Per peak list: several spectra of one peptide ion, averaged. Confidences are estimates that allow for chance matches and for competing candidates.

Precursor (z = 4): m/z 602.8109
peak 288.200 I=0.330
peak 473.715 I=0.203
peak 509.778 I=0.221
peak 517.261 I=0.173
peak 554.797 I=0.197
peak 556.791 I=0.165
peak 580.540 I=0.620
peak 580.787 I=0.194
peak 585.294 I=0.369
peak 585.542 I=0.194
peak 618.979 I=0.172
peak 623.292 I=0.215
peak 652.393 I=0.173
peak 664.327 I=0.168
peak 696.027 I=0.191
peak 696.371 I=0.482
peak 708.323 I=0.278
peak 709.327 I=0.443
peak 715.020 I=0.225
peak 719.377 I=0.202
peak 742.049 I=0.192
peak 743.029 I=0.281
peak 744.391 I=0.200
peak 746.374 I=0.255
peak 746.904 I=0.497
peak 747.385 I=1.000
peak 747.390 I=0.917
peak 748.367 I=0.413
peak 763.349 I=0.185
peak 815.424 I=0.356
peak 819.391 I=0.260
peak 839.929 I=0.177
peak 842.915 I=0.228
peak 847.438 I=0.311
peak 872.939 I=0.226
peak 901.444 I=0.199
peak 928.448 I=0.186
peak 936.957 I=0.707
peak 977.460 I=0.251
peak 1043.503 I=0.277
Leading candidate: APPGNVAGN[Deamidated]HTWVGAPQRPPDLR - 90%
Molecular formula: C106H162N34O31 | Calculated mass: 2407.2145 Da | Explained intensity: 43% | Cleavages seen: 10 of 22
Ion assignments: 288.200 [y2] | 696.371 [y12²⁺] | 746.904 [y13²⁺] | 815.424 [y14²⁺] | 872.939 [y15²⁺] | 901.444 [y16²⁺] | 936.957 [y17²⁺] | 1043.503 [y19²⁺] | 696.027 [y19³⁺] | 715.020 [y20³⁺] | 747.385 [y21³⁺] | 664.327 [b8] | 928.448 [y17-NH3²⁺] | 977.460 [y18-H2O²⁺] | 819.391 [b17-H2O²⁺]

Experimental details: Taxonomy: Zea mays. Fragmentation was done with CID.